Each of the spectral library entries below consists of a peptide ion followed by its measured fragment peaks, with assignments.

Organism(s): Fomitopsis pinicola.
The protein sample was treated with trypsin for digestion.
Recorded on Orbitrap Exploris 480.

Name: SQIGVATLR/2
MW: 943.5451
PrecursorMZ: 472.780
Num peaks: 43
120.081 13
129.102 31
130.051 13
136.076 39
148.061 20
158.092 11 y1-NH3
159.092 13
173.128 80
175.118 54 y1
178.054 17
181.062 18
183.150 9
185.165 11
187.108 18
199.072 16 b2-NH3
201.124 41
216.098 100 b2
226.533 42
226.564 69
255.144 54
272.171 11
312.682 39
329.705 10
400.221 12
414.251 9
450.768 11
460.288 20 y4
466.257 10
466.931 13
469.786 11
513.277 17
539.805 9
559.361 11 y5
616.377 82 y6
633.356 13
644.338 16
661.405 13
669.383 11
729.455 64 y7
743.404 16
746.443 38
770.424 11
777.399 11
Probability correct: 99%